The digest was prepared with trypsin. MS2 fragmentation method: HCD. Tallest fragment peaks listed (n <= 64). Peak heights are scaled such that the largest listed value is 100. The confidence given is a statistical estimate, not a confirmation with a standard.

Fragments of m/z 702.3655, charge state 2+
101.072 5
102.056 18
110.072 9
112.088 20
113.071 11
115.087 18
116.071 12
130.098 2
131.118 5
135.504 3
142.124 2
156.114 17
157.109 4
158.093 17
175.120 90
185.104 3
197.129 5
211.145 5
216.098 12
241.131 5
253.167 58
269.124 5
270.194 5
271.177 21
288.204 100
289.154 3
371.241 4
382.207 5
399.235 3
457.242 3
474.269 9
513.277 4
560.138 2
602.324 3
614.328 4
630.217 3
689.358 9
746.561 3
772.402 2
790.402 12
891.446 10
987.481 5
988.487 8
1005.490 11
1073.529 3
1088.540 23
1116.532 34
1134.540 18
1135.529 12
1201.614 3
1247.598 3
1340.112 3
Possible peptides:
#1 LRENTTSQGEIR, 99%
Modifications: none; Mass error: -0.0 ppm; Cleavages seen: 10 of 11; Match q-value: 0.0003; Precursor neutral mass: 1402.716 Da
Ion assignments:
- 175.120: y1
- 288.204: y2
- 474.269: y4
- 602.324: y5
- 689.358: y6
- 790.402: y7
- 891.446: y8
- 1005.490: y9
- 1134.540: y10
- 270.194: b2
- 399.235: b3
- 513.277: b4
- 614.328: b5
- 987.481: b9
- 1116.532: b10
- 157.109: y1-H2O
- 158.093: y1-NH3
- 271.177: y2-NH3
- 457.242: y4-NH3
- 772.402: y7-H2O
- 988.487: y9-NH3
- 253.167: b2-NH3
- 382.207: b3-NH3
- 371.241: a3
- 1088.540: a10
- 216.098: int(NT)
- 101.072: Q immonium
- 102.056: E immonium
- 112.088: R-NH3 immonium